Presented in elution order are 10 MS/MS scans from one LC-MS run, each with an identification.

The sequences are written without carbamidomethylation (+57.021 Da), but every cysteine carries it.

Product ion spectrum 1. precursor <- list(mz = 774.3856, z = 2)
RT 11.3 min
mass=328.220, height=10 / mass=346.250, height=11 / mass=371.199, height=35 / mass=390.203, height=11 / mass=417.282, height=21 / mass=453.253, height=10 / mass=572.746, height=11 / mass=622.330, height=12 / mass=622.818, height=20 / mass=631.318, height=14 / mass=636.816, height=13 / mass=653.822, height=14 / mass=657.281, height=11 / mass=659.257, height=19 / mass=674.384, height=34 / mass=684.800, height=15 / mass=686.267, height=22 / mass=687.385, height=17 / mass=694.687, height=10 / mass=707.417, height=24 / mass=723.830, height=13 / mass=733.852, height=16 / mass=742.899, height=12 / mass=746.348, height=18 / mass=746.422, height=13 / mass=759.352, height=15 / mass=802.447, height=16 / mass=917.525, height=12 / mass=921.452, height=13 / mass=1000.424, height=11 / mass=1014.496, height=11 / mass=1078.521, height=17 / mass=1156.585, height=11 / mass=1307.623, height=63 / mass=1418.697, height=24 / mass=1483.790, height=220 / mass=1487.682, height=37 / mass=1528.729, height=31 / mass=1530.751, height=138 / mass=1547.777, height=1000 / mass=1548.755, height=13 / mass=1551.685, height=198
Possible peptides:
1. LQEVM[Oxidation]EQQEAAKK (very likely, 90%)
Modifications: oxidation on M5 | Elemental formula: C64H110N18O24S | Precursor neutral mass: 1546.757 Da
What each peak is:
  346.250 y(3)
  371.199 b(3)
  417.282 y(4)
  653.822 y(11)^2
  674.384 y(6)
  746.348 b(6)
  802.447 y(7)
  1078.521 y(9)
  1547.777 precursor

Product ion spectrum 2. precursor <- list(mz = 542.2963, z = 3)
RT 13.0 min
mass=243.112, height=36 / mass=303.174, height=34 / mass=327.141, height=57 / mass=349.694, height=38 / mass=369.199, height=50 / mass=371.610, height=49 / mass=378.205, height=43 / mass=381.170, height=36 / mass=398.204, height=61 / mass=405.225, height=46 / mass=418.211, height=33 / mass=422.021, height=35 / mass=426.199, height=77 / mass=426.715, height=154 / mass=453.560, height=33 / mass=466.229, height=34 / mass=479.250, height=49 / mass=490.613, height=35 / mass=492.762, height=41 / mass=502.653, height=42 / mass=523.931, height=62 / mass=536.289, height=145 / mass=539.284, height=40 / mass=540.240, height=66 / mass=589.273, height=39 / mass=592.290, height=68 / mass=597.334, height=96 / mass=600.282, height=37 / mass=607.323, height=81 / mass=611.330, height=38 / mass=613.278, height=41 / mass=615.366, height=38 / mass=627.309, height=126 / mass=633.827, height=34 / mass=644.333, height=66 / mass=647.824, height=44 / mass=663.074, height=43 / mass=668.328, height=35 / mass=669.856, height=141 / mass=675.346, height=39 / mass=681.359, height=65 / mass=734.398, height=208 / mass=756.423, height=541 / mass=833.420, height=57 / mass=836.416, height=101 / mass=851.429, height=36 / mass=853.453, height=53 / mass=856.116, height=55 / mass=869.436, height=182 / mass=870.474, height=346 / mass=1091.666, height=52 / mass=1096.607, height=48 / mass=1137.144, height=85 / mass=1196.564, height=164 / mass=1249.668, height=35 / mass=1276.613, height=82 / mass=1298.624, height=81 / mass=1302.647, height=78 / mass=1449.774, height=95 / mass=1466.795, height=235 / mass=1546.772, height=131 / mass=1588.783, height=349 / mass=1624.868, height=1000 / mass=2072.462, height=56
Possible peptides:
1. GTKENPKNPNDVLAK (very likely, 90%)
Modifications: none | Elemental formula: C69H117N21O24 | Precursor neutral mass: 1623.867 Da
What each peak is:
  369.199 b(7)-H2O^2
  378.205 b(7)^2
  398.204 b(4)-H2O
  426.199 internal-PNDV
  426.715 b(8)-NH3^2
  536.289 precursor-H2O^3
  539.284 internal-PNDVL
  627.309 b(6)
  647.824 b(12)^2
  669.856 y(12)^2
  756.423 y(7)
  851.429 b(8)-H2O
  853.453 y(8)-NH3
  869.436 b(8)
  870.474 y(8)
  1276.613 b(12)-H2O
  1449.774 y(13)-NH3
  1466.795 y(13)
  1624.868 precursor

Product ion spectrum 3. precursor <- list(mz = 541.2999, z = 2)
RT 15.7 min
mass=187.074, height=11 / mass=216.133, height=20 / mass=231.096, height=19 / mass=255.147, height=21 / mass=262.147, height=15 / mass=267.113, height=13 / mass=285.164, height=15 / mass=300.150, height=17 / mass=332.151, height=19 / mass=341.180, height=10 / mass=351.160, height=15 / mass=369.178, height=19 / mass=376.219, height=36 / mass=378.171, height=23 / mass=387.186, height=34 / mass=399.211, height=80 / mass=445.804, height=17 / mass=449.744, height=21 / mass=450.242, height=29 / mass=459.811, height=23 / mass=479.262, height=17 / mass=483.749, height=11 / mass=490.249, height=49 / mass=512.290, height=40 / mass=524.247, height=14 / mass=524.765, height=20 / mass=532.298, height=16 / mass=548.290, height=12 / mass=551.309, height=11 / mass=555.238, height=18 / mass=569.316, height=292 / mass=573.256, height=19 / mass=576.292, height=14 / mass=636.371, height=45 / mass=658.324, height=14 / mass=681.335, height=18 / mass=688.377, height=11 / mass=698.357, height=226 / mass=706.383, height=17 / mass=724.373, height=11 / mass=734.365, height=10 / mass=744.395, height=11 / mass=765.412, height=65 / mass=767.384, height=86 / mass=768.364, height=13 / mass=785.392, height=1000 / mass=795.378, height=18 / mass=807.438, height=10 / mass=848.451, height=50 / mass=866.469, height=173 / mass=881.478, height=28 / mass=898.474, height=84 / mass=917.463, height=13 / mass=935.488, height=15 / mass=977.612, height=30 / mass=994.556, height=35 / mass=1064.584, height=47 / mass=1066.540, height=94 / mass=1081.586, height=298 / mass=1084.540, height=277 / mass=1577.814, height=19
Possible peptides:
1. SKTEFLTQK (very likely, 90%)
Modifications: none | Elemental formula: C48H80N12O16 | Precursor neutral mass: 1080.585 Da
What each peak is:
  216.133 b(2)
  300.150 b(3)-NH3
  376.219 y(3)
  532.298 precursor-H2O^2
  636.371 y(5)
  688.377 b(6)-H2O
  706.383 b(6)
  765.412 y(6)
  807.438 b(7)
  848.451 y(7)-H2O
  866.469 y(7)
  917.463 b(8)-H2O
  935.488 b(8)
  994.556 y(8)
  1081.586 precursor

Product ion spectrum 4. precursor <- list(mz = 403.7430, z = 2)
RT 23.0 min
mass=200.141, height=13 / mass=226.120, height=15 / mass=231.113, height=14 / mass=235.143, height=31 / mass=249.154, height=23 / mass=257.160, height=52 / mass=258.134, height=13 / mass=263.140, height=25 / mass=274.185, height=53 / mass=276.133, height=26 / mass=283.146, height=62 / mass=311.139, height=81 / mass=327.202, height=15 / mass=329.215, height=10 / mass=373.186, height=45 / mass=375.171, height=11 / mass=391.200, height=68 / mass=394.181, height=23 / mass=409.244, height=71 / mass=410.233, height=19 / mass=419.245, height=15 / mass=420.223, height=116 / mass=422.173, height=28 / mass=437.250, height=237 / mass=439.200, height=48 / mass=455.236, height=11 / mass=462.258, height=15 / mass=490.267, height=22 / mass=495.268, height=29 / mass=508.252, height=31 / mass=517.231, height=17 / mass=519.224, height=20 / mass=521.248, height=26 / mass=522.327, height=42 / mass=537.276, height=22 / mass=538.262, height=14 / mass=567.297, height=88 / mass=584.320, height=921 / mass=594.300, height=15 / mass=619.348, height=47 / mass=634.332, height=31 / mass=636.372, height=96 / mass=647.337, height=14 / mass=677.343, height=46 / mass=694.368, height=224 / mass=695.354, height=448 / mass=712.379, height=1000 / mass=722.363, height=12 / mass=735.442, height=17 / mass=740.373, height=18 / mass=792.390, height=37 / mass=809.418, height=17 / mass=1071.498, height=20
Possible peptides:
1. AVNIYVK (very likely, 90%)
Modifications: none | Elemental formula: C38H63N9O10 | Precursor neutral mass: 805.471 Da
What each peak is:
  257.160 a(3)
  409.244 y(3)
  522.327 y(4)
  619.348 y(5)-NH3
  636.372 y(5)
  735.442 y(6)

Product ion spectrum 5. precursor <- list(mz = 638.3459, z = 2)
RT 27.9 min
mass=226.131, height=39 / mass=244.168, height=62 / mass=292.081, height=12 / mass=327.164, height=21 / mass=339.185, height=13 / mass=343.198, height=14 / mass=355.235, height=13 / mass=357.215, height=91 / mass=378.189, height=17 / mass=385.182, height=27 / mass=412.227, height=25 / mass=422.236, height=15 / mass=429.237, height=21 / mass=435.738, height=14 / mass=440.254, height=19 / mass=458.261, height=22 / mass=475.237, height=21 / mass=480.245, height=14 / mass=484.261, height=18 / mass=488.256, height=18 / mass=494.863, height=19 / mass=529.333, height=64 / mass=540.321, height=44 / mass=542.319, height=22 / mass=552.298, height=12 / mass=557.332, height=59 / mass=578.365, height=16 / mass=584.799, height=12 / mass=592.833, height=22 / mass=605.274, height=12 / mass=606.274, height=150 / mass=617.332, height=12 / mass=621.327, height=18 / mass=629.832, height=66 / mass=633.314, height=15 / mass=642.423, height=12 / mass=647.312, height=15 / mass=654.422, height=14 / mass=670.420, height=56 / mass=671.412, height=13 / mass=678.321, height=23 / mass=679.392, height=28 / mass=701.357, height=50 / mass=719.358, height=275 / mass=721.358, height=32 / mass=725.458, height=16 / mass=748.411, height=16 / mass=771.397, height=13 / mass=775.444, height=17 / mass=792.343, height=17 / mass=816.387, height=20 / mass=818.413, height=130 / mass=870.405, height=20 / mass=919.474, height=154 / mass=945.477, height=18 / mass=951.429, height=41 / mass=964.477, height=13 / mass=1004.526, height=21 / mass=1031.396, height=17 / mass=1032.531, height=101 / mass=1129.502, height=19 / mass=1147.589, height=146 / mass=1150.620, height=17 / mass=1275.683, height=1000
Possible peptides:
1. KDITVIMCAPK (near certain, 99%)
Modifications: only the fixed ones | Elemental formula: C55H98N14O16S2 | Precursor neutral mass: 1274.677 Da
What each peak is:
  244.168 y(2)
  292.081 internal-MC
  357.215 b(3)
  429.237 internal-DITV
  440.254 b(4)-H2O
  458.261 b(4)
  475.237 y(4)
  529.333 a(5)
  557.332 b(5)
  606.274 y(5)
  629.832 precursor-NH3^2
  642.423 a(6)
  670.420 b(6)
  719.358 y(6)
  818.413 y(7)
  919.474 y(8)
  1004.526 a(9)
  1032.531 b(9)
  1147.589 y(10)
  1275.683 precursor

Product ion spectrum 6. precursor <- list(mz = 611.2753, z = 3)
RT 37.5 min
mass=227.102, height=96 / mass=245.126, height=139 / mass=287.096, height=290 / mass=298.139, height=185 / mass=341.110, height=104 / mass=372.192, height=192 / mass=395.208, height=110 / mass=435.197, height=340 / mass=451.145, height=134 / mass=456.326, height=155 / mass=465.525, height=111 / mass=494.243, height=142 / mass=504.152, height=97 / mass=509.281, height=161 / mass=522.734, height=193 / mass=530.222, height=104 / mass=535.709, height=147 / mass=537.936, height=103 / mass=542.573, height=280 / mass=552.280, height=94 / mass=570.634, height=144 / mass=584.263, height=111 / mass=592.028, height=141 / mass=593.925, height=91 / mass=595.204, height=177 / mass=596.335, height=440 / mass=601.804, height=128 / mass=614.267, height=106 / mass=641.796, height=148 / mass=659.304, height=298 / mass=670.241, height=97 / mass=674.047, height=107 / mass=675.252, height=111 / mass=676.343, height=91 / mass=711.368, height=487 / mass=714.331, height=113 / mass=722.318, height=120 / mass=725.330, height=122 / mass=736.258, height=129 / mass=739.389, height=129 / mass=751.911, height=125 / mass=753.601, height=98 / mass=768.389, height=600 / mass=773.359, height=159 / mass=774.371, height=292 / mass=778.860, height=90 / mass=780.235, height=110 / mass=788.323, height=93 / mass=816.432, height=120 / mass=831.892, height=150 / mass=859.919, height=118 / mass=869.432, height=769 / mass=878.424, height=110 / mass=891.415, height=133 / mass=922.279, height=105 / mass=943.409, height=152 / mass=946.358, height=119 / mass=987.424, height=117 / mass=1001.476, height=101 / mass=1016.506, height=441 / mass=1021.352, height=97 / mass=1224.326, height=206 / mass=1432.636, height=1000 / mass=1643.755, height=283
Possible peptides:
1. GDNIDDWFTGDGYTKK (near certain, 99%)
Modifications: none | Elemental formula: C81H114N20O29 | Precursor neutral mass: 1830.804 Da
What each peak is:
  287.096 b(3)
  530.222 internal-IDDW
  596.335 y(5)
  601.804 y(10)^2
  659.304 y(11)^2
  711.368 y(6)
  768.389 y(7)
  773.359 y(13)^2
  869.432 y(8)
  946.358 b(8)-NH3
  1016.506 y(9)
  1432.636 y(12)

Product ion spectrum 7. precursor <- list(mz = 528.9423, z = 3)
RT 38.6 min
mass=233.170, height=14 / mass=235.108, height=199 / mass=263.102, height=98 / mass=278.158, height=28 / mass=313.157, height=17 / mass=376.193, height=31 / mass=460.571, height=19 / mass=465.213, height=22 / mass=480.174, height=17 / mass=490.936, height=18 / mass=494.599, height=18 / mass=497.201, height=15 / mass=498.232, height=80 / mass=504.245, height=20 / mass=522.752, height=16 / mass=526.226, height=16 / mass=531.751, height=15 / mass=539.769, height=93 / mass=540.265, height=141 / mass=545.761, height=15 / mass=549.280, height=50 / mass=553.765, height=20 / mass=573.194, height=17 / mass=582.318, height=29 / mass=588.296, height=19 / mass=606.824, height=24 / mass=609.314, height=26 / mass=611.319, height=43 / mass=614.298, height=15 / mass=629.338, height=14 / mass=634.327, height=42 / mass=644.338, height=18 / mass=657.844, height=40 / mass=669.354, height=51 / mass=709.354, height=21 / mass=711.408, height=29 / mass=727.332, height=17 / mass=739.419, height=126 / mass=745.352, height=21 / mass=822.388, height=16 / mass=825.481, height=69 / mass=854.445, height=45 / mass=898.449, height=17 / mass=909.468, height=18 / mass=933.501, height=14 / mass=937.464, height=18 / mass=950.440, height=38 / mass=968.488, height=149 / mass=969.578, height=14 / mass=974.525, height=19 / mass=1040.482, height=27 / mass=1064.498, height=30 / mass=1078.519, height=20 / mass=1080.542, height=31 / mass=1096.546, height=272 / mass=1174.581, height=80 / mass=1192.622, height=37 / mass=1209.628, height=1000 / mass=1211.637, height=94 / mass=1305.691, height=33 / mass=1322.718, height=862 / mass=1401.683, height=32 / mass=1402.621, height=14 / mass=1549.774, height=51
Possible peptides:
1. DFILQNDKLYGMK (near certain, 99%)
Modifications: none | Elemental formula: C72H113N17O21S | Precursor neutral mass: 1583.805 Da
What each peak is:
  235.108 a(2)
  263.102 b(2)
  278.158 y(2)
  376.193 b(3)
  498.232 y(4)
  539.769 y(9)-H2O^2
  540.265 y(9)-NH3^2
  611.319 y(5)
  739.419 y(6)
  854.445 y(7)
  968.488 y(8)
  1096.546 y(9)
  1192.622 y(10)-NH3
  1209.628 y(10)
  1305.691 y(11)-NH3
  1322.718 y(11)

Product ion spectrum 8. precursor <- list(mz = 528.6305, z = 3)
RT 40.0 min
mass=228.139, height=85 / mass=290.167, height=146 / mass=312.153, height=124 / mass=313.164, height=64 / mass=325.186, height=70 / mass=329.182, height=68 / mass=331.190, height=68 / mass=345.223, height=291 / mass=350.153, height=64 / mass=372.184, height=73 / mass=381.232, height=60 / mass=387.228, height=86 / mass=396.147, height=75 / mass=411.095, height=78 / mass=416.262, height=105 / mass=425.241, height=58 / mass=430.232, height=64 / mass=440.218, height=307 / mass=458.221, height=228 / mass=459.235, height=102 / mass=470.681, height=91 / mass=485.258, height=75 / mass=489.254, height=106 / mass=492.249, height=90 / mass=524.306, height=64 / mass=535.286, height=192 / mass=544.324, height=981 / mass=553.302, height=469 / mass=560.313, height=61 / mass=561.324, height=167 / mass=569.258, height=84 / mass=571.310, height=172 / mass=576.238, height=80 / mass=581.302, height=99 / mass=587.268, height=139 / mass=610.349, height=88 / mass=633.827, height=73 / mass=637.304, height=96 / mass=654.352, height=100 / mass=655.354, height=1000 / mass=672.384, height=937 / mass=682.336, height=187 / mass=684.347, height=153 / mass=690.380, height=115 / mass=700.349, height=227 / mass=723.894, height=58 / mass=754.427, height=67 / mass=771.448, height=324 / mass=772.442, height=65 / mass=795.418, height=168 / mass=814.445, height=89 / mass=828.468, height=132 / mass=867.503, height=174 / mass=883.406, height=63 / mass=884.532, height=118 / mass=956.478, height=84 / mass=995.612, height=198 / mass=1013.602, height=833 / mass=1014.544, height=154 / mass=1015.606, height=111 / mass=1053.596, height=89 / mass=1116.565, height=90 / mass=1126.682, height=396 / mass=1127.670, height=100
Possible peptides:
1. EISQLEIVQQAGIR (near certain, 99%)
Modifications: none | Elemental formula: C68H118N20O23 | Precursor neutral mass: 1582.870 Da
What each peak is:
  312.153 b(3)-H2O
  329.182 internal-ISQ
  345.223 y(3)
  416.262 y(4)
  430.232 a(4)
  440.218 b(4)-H2O
  458.221 b(4)
  544.324 y(5)
  553.302 b(5)-H2O
  571.310 b(5)
  655.354 y(6)-NH3
  672.384 y(6)
  682.336 b(6)-H2O
  700.349 b(6)
  754.427 y(7)-NH3
  771.448 y(7)
  795.418 b(7)-H2O
  867.503 y(8)-NH3
  884.532 y(8)

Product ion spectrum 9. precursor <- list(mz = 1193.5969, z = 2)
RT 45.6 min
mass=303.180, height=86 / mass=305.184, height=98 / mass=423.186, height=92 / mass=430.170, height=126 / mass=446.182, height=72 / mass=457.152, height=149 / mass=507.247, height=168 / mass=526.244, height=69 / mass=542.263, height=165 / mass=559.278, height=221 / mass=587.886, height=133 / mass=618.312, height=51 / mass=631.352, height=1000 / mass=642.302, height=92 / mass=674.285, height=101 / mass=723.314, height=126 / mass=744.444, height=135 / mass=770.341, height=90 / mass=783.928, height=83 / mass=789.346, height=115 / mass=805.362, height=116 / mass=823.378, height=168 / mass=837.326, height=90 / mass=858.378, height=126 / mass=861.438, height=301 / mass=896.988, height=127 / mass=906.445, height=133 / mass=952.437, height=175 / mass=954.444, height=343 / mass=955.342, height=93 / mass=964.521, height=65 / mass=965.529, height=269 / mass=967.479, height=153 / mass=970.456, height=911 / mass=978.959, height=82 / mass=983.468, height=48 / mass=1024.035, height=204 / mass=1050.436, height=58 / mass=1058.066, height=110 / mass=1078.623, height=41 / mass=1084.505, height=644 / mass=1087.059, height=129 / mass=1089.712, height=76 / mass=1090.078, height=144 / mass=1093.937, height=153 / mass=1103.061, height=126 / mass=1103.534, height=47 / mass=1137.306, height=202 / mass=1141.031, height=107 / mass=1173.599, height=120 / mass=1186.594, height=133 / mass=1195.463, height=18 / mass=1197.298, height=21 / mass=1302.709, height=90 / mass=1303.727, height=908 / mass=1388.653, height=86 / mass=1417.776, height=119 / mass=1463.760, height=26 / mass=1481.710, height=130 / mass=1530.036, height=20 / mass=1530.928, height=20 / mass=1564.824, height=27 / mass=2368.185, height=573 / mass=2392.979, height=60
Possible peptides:
1. LTTNEYTFNPQLGYISLQQR (very likely, 90%)
Modifications: none | Elemental formula: C107H164N28O34 | Precursor neutral mass: 2385.179 Da
What each peak is:
  303.180 y(2)
  559.278 b(5)
  631.352 y(5)
  744.444 y(6)
  805.362 b(7)-H2O
  823.378 b(7)
  952.437 b(8)-H2O
  964.521 y(8)
  970.456 b(8)
  1084.505 b(9)
  1302.709 y(11)

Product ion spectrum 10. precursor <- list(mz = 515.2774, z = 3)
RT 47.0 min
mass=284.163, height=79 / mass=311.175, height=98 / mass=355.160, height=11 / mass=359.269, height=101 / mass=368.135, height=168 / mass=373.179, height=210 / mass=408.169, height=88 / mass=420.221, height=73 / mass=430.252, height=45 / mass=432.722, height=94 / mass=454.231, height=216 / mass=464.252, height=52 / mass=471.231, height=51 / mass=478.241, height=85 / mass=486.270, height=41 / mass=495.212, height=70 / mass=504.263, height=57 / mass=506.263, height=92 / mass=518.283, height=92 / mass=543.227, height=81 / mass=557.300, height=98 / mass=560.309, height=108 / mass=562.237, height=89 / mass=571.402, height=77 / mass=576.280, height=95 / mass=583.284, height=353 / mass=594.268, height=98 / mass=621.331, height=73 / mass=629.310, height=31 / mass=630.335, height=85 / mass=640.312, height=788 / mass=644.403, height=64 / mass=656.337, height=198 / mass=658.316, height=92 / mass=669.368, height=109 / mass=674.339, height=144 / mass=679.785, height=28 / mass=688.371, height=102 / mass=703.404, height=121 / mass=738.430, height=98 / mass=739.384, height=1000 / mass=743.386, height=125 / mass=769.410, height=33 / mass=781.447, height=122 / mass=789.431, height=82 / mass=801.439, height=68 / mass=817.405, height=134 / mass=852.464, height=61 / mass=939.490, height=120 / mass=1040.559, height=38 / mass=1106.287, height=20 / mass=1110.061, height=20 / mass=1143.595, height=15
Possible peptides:
1. STTTITSIVGYWSK (very likely, 90%)
Modifications: none | Elemental formula: C70H110N16O23 | Precursor neutral mass: 1542.810 Da
What each peak is:
  373.179 b(4)-H2O
  420.221 y(3)
  504.263 b(5)
  583.284 y(4)
  640.312 y(5)
  669.368 y(12)-H2O^2
  674.339 b(7)-H2O
  739.384 y(6)
  852.464 y(7)
  939.490 y(8)
  1040.559 y(9)

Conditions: The sample was sourced from Flavobacterium johnsoniae. Digestion: trypsin. Acquisition instrument: timsTOF Pro.